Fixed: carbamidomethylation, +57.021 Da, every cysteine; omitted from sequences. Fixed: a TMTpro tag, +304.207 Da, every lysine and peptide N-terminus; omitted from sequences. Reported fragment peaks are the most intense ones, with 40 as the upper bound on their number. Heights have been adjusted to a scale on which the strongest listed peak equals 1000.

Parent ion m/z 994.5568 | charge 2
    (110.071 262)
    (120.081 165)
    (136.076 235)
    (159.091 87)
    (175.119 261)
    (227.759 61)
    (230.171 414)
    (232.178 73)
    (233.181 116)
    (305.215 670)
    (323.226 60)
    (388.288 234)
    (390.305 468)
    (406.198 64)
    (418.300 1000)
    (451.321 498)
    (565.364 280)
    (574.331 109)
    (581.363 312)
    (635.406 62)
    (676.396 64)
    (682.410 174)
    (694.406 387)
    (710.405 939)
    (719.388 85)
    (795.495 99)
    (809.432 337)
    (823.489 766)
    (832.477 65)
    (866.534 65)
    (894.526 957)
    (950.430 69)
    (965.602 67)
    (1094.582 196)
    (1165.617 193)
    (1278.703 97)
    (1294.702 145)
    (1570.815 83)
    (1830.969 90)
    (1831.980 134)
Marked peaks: {"y1": 451.32, "y2": 565.36, "y3": 694.41, "y4": 809.43, "y6": 1094.58, "y7": 1165.62, "y8": 1278.70, "y10": 1570.82, "b1": 418.30, "b2": 581.36, "b3": 710.41, "b4": 823.49, "b5": 894.53, "b8": 1294.70, "y3-H2O": 676.40, "a1": 390.31, "a3": 682.41, "a4": 795.50, "a5": 866.53, "internal-YEL": 406.20, "Imm-Y": 136.08, "Imm-W": 159.09, "tag ion": 305.22}
Putative peptide: IYELAVWDENK
P(correct): 99%
Next best: none in contention
Modifications: only the fixed ones
Formula: C80[13C]14H144N16[15N]4O26
Theoretical neutral mass: 1987.0912 Da
Share of listed intensity explained: 78%
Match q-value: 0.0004
Taxon: Homo sapiens
Measured neutral mass: 1987.099 Da

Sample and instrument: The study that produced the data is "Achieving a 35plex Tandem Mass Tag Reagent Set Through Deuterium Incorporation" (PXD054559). The sample was prepared from Homo sapiens. Experimental condition: material: cells. The digestion used trypsin. The fragmentation method was HCD.